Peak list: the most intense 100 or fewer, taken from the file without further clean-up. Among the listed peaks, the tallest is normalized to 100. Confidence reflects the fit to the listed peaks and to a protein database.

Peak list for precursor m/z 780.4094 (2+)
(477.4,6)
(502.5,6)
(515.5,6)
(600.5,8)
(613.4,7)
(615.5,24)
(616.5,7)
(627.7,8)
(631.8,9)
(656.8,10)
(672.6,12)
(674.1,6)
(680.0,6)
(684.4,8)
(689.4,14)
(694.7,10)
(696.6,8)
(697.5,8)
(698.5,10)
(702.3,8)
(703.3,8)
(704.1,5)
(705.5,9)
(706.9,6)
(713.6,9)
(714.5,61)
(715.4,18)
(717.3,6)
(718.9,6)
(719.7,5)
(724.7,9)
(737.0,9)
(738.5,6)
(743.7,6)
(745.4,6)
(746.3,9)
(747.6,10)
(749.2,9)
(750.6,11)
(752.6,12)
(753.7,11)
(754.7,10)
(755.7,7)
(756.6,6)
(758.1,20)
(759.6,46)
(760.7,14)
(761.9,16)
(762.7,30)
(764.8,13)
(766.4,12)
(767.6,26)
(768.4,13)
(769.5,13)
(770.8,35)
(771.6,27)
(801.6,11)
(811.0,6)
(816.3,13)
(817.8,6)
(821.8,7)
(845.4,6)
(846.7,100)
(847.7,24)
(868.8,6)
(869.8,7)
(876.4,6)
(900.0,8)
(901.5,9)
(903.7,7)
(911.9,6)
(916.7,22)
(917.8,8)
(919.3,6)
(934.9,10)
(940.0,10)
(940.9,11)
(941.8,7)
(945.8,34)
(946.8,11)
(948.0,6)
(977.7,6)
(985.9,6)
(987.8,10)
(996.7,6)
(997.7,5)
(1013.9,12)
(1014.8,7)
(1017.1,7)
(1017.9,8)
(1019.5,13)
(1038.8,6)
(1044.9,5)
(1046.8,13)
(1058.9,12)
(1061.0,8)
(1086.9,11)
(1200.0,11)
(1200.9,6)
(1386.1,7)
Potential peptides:
- DEEQLVSPFNILR [95%]
Monoisotopic mass: 1558.7991 Da
Cleavages seen: 5 of 12
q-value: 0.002
Measured neutral mass: 1558.804 Da
Residues the ladder does not order: D1-Q4, P8-F9, N10-R13
Peak identities: y(4) at 515.5, b(5) at 615.5, b(5) iso1 at 616.5, b(6)-H2O at 696.6, b(6) at 714.5, b(6) iso1 at 715.4, y(6) at 759.6, y(6) iso1 at 760.7, b(7) at 801.6, y(7) at 846.7, y(7) iso1 at 847.7, y(8) at 945.8, y(8) iso1 at 946.8, y(9) at 1058.9

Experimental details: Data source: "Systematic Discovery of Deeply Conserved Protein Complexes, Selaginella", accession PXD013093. Origin (species): Selaginella moellendorffii. Recorded for this sample: run type: fraction series; material: green tissue; extract: native protein extract, size exclusion chromatography; fraction: SEC fraction 06. Protease: trypsin. Measured on Orbitrap Fusion Lumos. Fragments were measured at unit resolution, so match them within 0.5 m/z.